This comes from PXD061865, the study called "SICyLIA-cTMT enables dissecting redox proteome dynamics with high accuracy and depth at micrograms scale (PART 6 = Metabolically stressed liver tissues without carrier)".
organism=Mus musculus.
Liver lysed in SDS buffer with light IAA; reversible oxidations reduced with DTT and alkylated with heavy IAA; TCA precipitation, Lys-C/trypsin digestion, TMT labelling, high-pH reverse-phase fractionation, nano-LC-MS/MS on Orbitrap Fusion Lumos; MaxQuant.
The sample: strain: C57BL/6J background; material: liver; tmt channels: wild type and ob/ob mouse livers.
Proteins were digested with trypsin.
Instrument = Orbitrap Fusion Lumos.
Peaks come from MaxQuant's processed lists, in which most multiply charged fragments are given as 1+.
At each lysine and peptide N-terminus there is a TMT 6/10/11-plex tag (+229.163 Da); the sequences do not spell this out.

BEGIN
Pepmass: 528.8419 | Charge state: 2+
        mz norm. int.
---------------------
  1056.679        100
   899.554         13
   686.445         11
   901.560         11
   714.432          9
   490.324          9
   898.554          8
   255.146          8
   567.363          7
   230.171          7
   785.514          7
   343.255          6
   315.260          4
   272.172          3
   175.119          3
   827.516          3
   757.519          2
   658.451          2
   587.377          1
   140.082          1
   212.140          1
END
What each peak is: 175.12 [y1+] | 230.17 [tag ion] | 255.15 [y2-NH3+] | 272.17 [y2+] | 315.26 [a1+] | 343.26 [b1+] | 490.32 [b2+] | 567.36 [y5+] | 587.38 [b3+] | 658.45 [a4+] | 686.45 [b4+] | 714.43 [y6+] | 757.52 [a5+] | 785.51 [b5+] | 1056.68 [p+]
Putative peptide: IFPVVPR - 99%
Chemical formula: C49[13C]4H86N11[15N]O10 | Monoisotopic mass: 1055.6694 Da | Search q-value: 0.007 | Measured neutral mass: 1055.669 Da | Specificity: one end was not made by the enzyme | Residues whose order the peaks leave open: none